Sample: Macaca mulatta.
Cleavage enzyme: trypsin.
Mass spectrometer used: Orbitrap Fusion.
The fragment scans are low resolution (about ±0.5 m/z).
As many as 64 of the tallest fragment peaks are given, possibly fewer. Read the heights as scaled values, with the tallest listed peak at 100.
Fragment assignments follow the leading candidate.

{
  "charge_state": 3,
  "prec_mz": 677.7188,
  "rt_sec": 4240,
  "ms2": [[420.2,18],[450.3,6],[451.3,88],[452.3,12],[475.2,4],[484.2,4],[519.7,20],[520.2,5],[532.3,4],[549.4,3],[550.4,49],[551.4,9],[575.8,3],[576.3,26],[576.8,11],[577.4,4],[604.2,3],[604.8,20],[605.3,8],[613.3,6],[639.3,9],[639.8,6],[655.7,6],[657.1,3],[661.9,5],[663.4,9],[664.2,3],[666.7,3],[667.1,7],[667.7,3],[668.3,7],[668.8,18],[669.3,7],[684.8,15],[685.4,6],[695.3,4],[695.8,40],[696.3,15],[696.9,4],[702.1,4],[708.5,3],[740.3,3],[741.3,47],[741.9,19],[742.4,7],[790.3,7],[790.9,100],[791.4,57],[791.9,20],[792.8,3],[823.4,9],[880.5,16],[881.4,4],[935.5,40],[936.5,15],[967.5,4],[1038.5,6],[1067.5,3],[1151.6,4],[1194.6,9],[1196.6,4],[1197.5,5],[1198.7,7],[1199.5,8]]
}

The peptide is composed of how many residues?
14 residues long.

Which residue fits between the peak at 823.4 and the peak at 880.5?
The distance between the peaks is 57.1, which fits the residue mass of glycine (G), 57.0.

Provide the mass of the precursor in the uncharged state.
By the relation M = (m/z − 1.00728) × 3, M is 2030.135 Da.

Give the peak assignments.
451.3  y1 +K[TMTpro]
550.4  y2 +V
663.4  y3 +L
823.4  y4 +C[Carbamidomethyl]
880.5  y5 +G
967.5  b7
484.2  b7^2+
1038.5  b8 +A
519.7  b8^2+
1151.6  b9 +L
576.3  b9^2+
604.8  b10^2+ +G
684.8  b11^2+ +C[Carbamidomethyl]
741.3  b12^2+ +L
790.9  b13^2+ +V
452.3  y1 isotope
551.4  y2 isotope
881.4  y5 isotope

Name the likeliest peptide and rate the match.
[TMTpro]-STSQSTAALGC[Carbamidomethyl]LVK[TMTpro] (prob. 99%)